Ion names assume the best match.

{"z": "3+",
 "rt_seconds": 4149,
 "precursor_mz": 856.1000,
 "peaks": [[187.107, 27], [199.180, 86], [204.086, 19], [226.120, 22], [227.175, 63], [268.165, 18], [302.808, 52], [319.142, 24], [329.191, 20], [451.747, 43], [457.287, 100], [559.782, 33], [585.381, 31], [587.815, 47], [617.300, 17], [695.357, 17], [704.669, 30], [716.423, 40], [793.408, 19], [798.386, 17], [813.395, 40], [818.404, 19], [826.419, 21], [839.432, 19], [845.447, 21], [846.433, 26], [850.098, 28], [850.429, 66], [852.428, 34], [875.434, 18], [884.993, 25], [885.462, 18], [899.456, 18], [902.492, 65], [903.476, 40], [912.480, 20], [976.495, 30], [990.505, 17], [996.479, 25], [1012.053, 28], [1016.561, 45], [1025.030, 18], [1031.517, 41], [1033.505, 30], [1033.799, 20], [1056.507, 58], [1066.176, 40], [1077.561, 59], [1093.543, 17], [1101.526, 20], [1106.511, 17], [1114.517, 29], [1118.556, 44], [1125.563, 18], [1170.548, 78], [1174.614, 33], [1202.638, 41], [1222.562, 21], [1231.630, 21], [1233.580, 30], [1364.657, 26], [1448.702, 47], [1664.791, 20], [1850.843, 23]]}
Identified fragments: 199.180 = a2, 227.175 = b2, 451.747 = y8++, 457.287 = y4, 559.782 = y10++, 585.381 = y5, 617.300 = y11++, 716.423 = y6, 818.404 = y20+++, 850.098 = p-H2O+++, 850.429 = p-NH3+++, 885.462 = y8-NH3, 902.492 = y8, 1016.561 = b8, 1031.517 = y9, 1056.507 = y17++, 1101.526 = y10-NH3, 1118.556 = y10, 1170.548 = y19++, 1202.638 = b9, 1233.580 = y11, 1448.702 = b11, 1664.791 = b13, 1850.843 = b15
Interpretation: ILIDIREYWMDSEGEMKPGRK
Certainty: 99%
Elemental formula: C113H180N30O34S2 | Precursor error: +2.4 ppm | Explained intensity: 50% | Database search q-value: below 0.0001 | Protein: Activated RNA polymerase II transcriptional coactivator p15 (Sub1, P11031)

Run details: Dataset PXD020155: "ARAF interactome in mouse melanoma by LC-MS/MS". The sample material stems from Mus musculus. Experimental condition: strain: NRAS-mutated mouse melanoma cells; material: cultured melanoma cells; medium: HAM F-12 with 10% fetal bovine serum; extract: anti-ARAF immunoprecipitation, on-bead tryptic digest. Proteolysis: trypsin. Instrument: Q Exactive HF-X (fragmentation by HCD).